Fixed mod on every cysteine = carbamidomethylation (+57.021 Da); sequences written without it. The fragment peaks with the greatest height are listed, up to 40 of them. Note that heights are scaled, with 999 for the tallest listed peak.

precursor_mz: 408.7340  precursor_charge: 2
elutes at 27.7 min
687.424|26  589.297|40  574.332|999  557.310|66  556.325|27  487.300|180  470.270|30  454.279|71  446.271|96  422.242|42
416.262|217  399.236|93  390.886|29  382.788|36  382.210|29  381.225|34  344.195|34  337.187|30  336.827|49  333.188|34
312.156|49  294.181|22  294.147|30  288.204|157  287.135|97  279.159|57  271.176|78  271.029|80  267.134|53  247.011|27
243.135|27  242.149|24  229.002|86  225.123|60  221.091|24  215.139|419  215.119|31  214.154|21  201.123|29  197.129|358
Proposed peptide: EISAQIR
Conf.: 0.99
Calculated mass: 815.4501 Da
Precursor mass error: +4.1 ppm
Matched intensity: 68%
Bonds covered: 4 of 6
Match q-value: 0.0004
Measured neutral mass: 815.453 Da
Labelled peaks: 201.123 (int(IS)); 214.154 (int(QI-CO)); 215.139 (a2); 225.123 (b2-H2O); 242.149 (int(QI)); 243.135 (b2); 271.176 (y2-NH3); 279.159 (y5-NH3²⁺); 287.135 (int(SAQ)); 288.204 (y2); 312.156 (b3-H2O); 399.236 (y3-NH3); 416.262 (y3); 470.270 (y4-NH3); 487.300 (y4); 556.325 (y5-H2O); 557.310 (y5-NH3); 574.332 (y5)

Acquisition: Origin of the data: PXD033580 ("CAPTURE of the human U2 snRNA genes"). Species of origin: Homo sapiens. Recorded for this sample: strain: HEK293 stably expressing dCas9BAP and BirA; material: crosslinked chromatin; treatment: PSE guide RNA (G6); time: 24 h after guide transfection; extract: streptavidin pull-down of biotinylated dCas9. Proteolysis was carried out with trypsin. Spectra from Q Exactive, fragmentation method HCD.